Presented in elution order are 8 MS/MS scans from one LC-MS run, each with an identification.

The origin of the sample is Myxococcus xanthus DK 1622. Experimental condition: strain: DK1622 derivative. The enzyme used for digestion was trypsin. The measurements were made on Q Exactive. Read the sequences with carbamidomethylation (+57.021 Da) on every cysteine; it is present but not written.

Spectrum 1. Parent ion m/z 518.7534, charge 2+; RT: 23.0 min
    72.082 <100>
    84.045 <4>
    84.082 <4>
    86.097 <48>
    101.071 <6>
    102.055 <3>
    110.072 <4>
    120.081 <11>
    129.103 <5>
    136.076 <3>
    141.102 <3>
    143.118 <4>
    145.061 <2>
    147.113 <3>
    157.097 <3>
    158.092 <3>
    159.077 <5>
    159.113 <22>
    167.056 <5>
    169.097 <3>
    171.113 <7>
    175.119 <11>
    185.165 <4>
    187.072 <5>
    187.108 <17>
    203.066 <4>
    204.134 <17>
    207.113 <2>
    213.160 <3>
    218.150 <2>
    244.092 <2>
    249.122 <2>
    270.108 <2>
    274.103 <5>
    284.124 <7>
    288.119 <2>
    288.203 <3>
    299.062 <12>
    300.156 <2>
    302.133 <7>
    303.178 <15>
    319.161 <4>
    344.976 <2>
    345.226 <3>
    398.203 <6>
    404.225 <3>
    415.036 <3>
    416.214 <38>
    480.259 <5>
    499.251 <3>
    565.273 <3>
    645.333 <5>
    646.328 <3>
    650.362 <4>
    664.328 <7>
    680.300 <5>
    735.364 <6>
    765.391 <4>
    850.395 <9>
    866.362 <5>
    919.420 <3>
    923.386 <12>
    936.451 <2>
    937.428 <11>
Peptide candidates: {"VSDAFTPDGK": 0.99}
Calculated mass: 1035.4873 Da | Backbone bonds with an ion: 8 of 9 | From protein: NADPH-dependent FMN reductase (MXAN_6498, Q1CYA2) | Location: 151-160
Assigned peaks: Imm-V at 72.082, Imm-K-NH3 at 84.082, Imm-F at 120.081, y1-H2O at 129.103, y1 at 147.113, DA-CO internal at 159.077, a2 at 159.113, b2-H2O at 169.097, DA internal at 187.072, b2 at 187.108, SD internal at 203.066, y2 at 204.134, FT internal at 249.122, PDG internal at 270.108, SDA internal at 274.103, b3-H2O at 284.124, b3 at 302.133, y3 at 319.161, y4-H2O at 398.203, y4 at 416.214, y5-H2O at 499.251, y6 at 664.328, y7 at 735.364, y8 at 850.395, y9-H2O at 919.420, y9 at 937.428

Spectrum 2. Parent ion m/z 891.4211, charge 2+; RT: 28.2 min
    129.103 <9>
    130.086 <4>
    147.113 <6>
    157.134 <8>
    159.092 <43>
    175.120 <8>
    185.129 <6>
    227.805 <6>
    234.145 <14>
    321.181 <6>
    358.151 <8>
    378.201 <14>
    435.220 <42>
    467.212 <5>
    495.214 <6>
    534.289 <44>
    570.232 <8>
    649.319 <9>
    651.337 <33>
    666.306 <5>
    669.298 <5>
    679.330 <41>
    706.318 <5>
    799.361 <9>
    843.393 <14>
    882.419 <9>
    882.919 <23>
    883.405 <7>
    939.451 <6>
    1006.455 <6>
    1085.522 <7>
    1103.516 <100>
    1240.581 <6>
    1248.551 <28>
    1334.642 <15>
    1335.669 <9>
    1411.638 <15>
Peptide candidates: {"ALWGNHPYGHDVGGSSK": 0.99}
Calculated mass: 1780.8281 Da | Backbone bonds with an ion: 13 of 16 | From protein: Peptidase, M16 (Pitrilysin) family (MXAN_3713, Q1D624) | Location: 191-207
Assigned peaks: y1-H2O at 129.103, y1-NH3 at 130.086, y1 at 147.113, a2 at 157.134, Imm-W at 159.092, b2 at 185.129, y2 at 234.145, y3 at 321.181, WGN internal at 358.151, y4 at 378.201, y5 at 435.220, y10-NH3²⁺ at 495.214, y6 at 534.289, PYGHD internal at 570.232, y7 at 649.319, a6 at 651.337, y13-NH3²⁺ at 669.298, b6 at 679.330, y14²⁺ at 706.318, y15²⁺ at 799.361, y9 at 843.393, prec-H2O²⁺ at 882.419, prec-NH3²⁺ at 882.919, b8 at 939.451, y10 at 1006.455, y11-H2O at 1085.522, y11 at 1103.516, y12 at 1240.581, b11 at 1248.551, y14 at 1411.638

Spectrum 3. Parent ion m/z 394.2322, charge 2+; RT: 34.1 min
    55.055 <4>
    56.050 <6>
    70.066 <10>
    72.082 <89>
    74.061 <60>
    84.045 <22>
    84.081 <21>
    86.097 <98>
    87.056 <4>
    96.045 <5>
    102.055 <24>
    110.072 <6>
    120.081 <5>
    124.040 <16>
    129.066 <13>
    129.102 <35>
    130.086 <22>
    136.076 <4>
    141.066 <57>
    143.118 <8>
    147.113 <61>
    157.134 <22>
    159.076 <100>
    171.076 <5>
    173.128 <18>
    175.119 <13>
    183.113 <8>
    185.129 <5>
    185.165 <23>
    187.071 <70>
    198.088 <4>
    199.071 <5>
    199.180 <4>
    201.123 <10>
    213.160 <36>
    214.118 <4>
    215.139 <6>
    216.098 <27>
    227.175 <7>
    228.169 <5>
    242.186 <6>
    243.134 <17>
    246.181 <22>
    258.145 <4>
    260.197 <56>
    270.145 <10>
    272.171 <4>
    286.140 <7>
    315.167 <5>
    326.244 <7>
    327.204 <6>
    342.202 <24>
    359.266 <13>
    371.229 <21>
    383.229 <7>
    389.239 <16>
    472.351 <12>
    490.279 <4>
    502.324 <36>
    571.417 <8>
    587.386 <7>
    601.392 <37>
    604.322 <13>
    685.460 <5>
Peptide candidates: {"GEVLELK": 0.98}
Calculated mass: 786.4487 Da | Backbone bonds with an ion: 5 of 6
Assigned peaks: Imm-V at 72.082, Imm-E-H2O at 84.045, Imm-K-NH3 at 84.081, Imm-L/I at 86.097, Imm-E at 102.055, y1-H2O at 129.102, y1-NH3 at 130.086, y1 at 147.113, a2 at 159.076, VL-CO internal at 185.165, b2 at 187.071, VL internal at 213.160, LE-CO internal at 215.139, y2-H2O at 242.186, LE internal at 243.134, a3 at 258.145, y2 at 260.197, b3 at 286.140, EVL internal at 342.202, y3-H2O at 371.229, y3 at 389.239, y4 at 502.324, y5 at 601.392
Looks chimeric with: TNVLIVK/2 at m/z 393.76, with b2 at 216.098, y2 at 246.181, b3 at 315.167, y3 at 359.266, y4 at 472.351, y5 at 571.417, y6 at 685.460

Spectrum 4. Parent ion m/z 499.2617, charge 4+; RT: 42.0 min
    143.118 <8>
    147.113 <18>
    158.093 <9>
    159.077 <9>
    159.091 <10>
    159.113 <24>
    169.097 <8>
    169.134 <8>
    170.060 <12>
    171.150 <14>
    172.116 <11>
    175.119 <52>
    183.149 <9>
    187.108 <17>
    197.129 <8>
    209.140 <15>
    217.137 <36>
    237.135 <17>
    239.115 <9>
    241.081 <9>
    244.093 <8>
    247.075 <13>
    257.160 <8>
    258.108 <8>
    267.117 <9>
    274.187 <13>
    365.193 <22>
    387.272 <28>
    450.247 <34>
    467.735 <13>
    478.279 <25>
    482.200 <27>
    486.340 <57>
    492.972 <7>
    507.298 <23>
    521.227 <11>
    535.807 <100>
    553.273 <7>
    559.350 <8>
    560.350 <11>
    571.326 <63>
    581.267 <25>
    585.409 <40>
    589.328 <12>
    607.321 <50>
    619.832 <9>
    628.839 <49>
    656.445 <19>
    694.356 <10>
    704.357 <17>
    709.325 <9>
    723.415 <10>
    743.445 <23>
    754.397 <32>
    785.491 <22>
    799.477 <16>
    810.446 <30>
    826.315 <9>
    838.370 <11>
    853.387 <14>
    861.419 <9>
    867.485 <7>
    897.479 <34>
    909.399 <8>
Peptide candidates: {"HVGALEMDAGGGRPVSVSVR": 0.99}
Calculated mass: 1993.0163 Da | Backbone bonds with an ion: 11 of 19 | From protein: Carboxypeptidase Q (MXAN_0100, Q1DG40) | Location: 362-381
Assigned peaks: y1-NH3 at 158.093, y1 at 175.119, a2 at 209.140, b2 at 237.135, DAG internal at 244.093, y2-NH3 at 257.160, y2 at 274.187, b4 at 365.193, b5 at 478.279, y10²⁺ at 507.298, y11²⁺ at 535.807, y12²⁺ at 571.326, b6 at 607.321, y13-H2O²⁺ at 619.832, y13²⁺ at 628.839, y14²⁺ at 694.356, y7 at 743.445, b8 at 853.387

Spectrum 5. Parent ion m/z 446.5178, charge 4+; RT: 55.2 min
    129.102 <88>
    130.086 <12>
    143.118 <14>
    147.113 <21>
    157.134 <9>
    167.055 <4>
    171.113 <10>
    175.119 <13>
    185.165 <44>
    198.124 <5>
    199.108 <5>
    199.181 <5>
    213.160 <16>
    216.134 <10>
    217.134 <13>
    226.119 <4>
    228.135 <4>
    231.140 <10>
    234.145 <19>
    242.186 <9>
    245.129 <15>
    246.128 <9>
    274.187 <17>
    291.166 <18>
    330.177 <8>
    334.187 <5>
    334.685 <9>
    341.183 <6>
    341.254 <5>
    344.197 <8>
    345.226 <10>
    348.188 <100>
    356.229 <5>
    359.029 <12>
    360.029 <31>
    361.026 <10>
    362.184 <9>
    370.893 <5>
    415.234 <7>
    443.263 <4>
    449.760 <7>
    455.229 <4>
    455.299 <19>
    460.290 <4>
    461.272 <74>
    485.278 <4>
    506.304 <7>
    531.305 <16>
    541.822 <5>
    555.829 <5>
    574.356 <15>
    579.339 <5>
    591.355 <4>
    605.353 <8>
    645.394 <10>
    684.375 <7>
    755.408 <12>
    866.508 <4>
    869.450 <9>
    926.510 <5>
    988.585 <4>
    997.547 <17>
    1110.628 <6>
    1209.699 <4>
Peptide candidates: {"VLKNPDKPFVAILGGSK": 0.99}
Calculated mass: 1782.0404 Da | Backbone bonds with an ion: 11 of 16 | From protein: Phosphoglycerate kinase (pgk, Q1D8J0) | Location: 182-198
Assigned peaks: y1-H2O at 129.102, y1-NH3 at 130.086, VA-CO internal at 143.118, y1 at 147.113, VA internal at 171.113, a2 at 185.165, b2 at 213.160, y2-H2O at 216.134, PF-CO internal at 217.134, LGG internal at 228.135, y5²⁺ at 231.140, y2 at 234.145, LK internal at 242.186, PF internal at 245.129, y3 at 291.166, y4-H2O at 330.177, PDK internal at 341.183, b3 at 341.254, PFV internal at 344.197, y4 at 348.188, LKN internal at 356.229, PFVA internal at 415.234, y5-H2O at 443.263, b4 at 455.299, y5 at 461.272, y6 at 574.356, b11²⁺ at 605.353, y7 at 645.394, PDKPFV internal at 684.375, y10 at 988.585, b11 at 1209.699

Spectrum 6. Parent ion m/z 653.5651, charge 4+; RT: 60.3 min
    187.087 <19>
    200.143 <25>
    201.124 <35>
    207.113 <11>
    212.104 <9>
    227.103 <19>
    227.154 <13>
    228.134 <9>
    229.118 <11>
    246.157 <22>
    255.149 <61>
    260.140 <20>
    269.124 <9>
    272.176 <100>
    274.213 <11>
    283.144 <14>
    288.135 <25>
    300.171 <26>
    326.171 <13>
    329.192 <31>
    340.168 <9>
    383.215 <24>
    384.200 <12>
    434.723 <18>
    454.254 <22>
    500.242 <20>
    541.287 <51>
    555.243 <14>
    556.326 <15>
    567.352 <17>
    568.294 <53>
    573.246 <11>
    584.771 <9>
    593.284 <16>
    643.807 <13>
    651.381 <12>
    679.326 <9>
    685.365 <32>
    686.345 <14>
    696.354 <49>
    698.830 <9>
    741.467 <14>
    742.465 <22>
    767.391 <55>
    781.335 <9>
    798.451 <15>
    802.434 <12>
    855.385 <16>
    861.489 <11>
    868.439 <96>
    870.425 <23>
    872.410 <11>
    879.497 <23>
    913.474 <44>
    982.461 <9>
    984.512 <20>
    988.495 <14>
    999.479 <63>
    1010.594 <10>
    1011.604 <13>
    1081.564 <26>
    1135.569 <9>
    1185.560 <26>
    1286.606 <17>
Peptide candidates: {"WLEDEKAPEVQTWMTAQNAHAR": 0.99}
Calculated mass: 2610.2285 Da | Backbone bonds with an ion: 12 of 21 | From protein: prolyl oligopeptidase (pep, Q1DAS8) | Location: 26-47
Assigned peaks: EV-CO internal at 201.124, PE internal at 227.103, VQ internal at 228.134, EV internal at 229.118, y2 at 246.157, TW-CO internal at 260.140, a2 at 272.176, TW internal at 288.135, b2 at 300.171, PEV internal at 326.171, y6-NH3²⁺ at 340.168, y3 at 383.215, y7²⁺ at 384.200, y8²⁺ at 434.723, y4 at 454.254, y9²⁺ at 500.242, y5 at 568.294, y10-NH3²⁺ at 584.771, y10²⁺ at 593.284, y11²⁺ at 643.807, y6-NH3 at 679.326, y6 at 696.354, y12-H2O²⁺ at 698.830, y7 at 767.391, b7-NH3 at 855.385, y8 at 868.439, y15²⁺ at 870.425, b7 at 872.410, y9-NH3 at 982.461, y9 at 999.479, y10 at 1185.560, y11 at 1286.606

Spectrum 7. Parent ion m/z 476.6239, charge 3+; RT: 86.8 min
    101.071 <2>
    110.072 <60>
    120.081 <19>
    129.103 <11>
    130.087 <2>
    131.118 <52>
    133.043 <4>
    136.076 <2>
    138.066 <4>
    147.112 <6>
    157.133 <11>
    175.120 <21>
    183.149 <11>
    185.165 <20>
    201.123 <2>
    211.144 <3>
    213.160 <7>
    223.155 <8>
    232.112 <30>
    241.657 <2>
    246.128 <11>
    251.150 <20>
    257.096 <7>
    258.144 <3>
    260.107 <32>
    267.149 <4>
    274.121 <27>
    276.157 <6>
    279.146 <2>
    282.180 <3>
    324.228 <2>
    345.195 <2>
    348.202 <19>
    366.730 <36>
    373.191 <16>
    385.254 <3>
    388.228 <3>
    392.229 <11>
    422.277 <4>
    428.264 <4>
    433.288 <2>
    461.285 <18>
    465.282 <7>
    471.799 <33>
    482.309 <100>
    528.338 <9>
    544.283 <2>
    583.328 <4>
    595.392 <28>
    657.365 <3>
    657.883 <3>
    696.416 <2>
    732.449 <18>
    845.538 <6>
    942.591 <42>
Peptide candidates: {"LCVIPLHLPPLR": 0.99}
Calculated mass: 1426.8483 Da | Backbone bonds with an ion: 10 of 11 | From protein: Sigma-54 dependent transcriptional regulator, Fis family (MXAN_2501, Q1D9F3) | Location: 392-403
Assigned peaks: Imm-H at 110.072, Imm-C(cam) at 133.043, y1 at 175.120, IP-CO internal at 183.149, VI-CO internal at 185.165, IP internal at 211.144, VI internal at 213.160, LH-CO internal at 223.155, CV-CO internal at 232.112, y4²⁺ at 241.657, a2 at 246.128, LH internal at 251.150, CV internal at 260.107, b2 at 274.121, IPL internal at 324.228, a3 at 345.195, PLH internal at 348.202, y6²⁺ at 366.730, b3 at 373.191, y3 at 385.254, IPLH internal at 461.285, y4-NH3 at 465.282, y8²⁺ at 471.799, y4 at 482.309, y9²⁺ at 528.338, b5 at 583.328, y5 at 595.392, y11²⁺ at 657.883, b6 at 696.416, y6 at 732.449, y7 at 845.538, y8 at 942.591

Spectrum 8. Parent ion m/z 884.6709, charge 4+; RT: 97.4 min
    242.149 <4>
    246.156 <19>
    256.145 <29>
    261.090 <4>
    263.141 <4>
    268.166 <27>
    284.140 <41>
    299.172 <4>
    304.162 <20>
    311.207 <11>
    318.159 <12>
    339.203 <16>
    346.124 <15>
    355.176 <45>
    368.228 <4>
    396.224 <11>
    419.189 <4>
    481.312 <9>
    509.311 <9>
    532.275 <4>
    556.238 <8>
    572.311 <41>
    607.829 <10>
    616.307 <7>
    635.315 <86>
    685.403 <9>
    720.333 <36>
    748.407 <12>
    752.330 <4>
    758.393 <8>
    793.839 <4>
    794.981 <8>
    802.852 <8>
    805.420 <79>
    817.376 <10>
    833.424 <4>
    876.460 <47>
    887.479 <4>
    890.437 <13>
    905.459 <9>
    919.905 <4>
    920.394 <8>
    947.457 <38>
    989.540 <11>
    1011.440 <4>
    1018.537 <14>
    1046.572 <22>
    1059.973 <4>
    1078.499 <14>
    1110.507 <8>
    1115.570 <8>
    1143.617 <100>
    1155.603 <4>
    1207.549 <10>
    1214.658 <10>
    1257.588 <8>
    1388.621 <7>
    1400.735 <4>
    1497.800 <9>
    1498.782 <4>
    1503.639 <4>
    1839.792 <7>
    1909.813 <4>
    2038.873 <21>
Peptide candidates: {"TEDLEGTQHVFMDTYAAEPWAPGLAGLPYEAR": 0.99}
Calculated mass: 3534.6402 Da | Backbone bonds with an ion: 20 of 31 | From protein: Lipoprotein (MXAN_2792, Q1D8L4) | Location: 325-356
Assigned peaks: GLA internal at 242.149, y2 at 246.156, PW-CO internal at 256.145, PGL internal at 268.166, PW internal at 284.140, GLAG internal at 299.172, y5²⁺ at 318.159, APGL internal at 339.203, b3 at 346.124, PWA internal at 355.176, PGLAG internal at 396.224, PGLAGL internal at 509.311, y11²⁺ at 572.311, y12²⁺ at 607.829, y5 at 635.315, y6 at 748.407, b13²⁺ at 752.330, b14-H2O²⁺ at 793.839, b14²⁺ at 802.852, y7 at 805.420, y8 at 876.460, b16²⁺ at 919.905, y9 at 989.540, b9 at 1011.440, y10 at 1046.572, b10 at 1110.507, y11 at 1143.617, y12 at 1214.658, b11 at 1257.588, b12 at 1388.621, y13 at 1400.735, y14 at 1497.800, b13 at 1503.639, b17 at 1909.813, b18 at 2038.873